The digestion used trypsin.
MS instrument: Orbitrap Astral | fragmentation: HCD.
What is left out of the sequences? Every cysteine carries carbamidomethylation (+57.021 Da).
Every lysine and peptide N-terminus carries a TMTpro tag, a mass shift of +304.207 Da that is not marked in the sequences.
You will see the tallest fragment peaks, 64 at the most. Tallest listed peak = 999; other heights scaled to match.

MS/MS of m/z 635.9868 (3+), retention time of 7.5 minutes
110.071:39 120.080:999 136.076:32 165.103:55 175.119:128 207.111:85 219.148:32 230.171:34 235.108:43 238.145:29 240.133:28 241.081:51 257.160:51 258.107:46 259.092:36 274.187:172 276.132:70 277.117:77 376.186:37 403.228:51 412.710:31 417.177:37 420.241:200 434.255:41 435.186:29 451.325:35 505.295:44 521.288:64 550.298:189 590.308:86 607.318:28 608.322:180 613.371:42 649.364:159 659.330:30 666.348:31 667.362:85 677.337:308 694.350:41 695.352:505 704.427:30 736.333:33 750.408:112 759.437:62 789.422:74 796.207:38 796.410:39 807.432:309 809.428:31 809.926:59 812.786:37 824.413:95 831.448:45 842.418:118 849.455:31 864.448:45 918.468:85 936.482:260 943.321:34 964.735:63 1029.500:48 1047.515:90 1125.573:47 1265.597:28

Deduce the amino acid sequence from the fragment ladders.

The 3+ precursor at m/z 635.9868 corresponds to a neutral mass of 1904.939 Da.

With water plus a proton (19.018) as the starting point, the y ladder from the C-terminus reads:
y1 175.119: +156.101 = R
y2 274.187: +99.068 = V
y3 403.228: +129.041 = E
y4 550.298: +147.070 = F
y5 649.364: +99.066 = V
y6 750.408: +101.044 = T
y7 807.432: +57.024 = G
y8 936.482: +129.050 = E
Interval from the last y ion to the full peptide (MH+): 969.46 = a gap, not read here

In the b series, reading runs from the N-terminus and begins at a proton (1.007):
b1 420.241: +419.234 = D with the terminal +304.21
b2 521.288: +101.047 = T
b3 608.322: +87.034 = S
b4 695.352: +87.030 = S
b5 842.418: +147.066 = F

Across the two ladders, b 842.418 to the complement of y 936.482: 128.05 = Q

The matched sequence, DTSSFQEGTVFEVR, has a theoretical mass of 1904.944 Da.

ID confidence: firm, 99%
Explained peaks:
mz,ion
120.080,F immonium
175.119,y1
207.111,int(SF-28)
235.108,int(SF)
257.160,y2-17
258.107,int(QE)
274.187,y2
276.132,int(FQ)
277.117,int(FE)
376.186,int(VFE)
403.228,y3
420.241,b1
521.288,b2
550.298,y4
590.308,b3-18
608.322,b3
649.364,y5
667.362,a4
677.337,b4-18
695.352,b4
750.408,y6
789.422,y7-18
807.432,y7
824.413,b5-18
842.418,b5
918.468,y8-18
936.482,y8
1047.515,y9-17